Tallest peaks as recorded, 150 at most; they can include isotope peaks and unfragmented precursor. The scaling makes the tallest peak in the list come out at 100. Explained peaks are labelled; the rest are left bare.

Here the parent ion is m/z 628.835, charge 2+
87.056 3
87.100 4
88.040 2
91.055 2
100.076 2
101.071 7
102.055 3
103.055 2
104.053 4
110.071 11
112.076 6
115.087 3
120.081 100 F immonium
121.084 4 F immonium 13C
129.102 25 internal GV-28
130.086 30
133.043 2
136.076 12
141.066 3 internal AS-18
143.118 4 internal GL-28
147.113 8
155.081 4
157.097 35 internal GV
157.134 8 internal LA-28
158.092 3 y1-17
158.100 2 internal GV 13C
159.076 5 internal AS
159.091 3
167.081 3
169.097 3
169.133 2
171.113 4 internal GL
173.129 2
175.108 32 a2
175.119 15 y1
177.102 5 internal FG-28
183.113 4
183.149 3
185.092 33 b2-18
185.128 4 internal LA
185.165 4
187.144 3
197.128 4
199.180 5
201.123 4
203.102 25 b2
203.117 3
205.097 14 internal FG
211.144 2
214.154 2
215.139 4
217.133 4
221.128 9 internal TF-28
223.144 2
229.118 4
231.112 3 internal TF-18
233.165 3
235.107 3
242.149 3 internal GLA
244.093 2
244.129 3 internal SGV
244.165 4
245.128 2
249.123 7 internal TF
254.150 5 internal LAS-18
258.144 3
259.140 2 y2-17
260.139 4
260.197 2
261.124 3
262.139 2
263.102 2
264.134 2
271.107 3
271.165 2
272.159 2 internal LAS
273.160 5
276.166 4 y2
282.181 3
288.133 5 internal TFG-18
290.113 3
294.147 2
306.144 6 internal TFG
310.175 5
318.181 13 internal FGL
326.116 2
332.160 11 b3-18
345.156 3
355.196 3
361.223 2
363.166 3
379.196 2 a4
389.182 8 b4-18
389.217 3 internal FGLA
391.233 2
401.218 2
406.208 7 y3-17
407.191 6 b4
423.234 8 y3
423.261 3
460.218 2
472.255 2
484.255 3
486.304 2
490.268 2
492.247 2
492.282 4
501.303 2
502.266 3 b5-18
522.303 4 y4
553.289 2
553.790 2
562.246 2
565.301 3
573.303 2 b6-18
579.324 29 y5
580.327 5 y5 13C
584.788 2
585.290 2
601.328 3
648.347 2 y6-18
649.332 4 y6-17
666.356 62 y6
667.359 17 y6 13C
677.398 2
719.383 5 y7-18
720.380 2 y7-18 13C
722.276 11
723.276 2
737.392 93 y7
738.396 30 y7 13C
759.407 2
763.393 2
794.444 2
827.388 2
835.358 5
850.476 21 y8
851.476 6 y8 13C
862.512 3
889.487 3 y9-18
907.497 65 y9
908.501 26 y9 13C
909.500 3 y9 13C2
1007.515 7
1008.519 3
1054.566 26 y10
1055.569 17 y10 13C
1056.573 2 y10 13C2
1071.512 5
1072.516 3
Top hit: TTFGLASGVFTR (confidence 99%)
Mods: none
Elemental formula: C57H89N15O17
Share of listed intensity explained: 72%
Cleavages seen: 10 of 11
Protein: Aldehyde dehydrogenase 9 family, member A1a, tandem duplicate 2 (LOC127350611, A0A8P4JYZ5)
Taxon: Dicentrarchus labrax
Observed mass: 1255.655 Da
Cleavage: one end was not made by the enzyme
Residues whose order the peaks leave open: none

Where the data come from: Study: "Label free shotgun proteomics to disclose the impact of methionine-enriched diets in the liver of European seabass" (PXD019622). The sample is from Dicentrarchus labrax. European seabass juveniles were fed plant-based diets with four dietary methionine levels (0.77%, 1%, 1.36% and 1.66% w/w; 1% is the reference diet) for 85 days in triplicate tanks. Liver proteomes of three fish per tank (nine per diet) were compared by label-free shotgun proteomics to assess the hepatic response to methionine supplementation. The digest was prepared with trypsin. Data were collected on Q Exactive.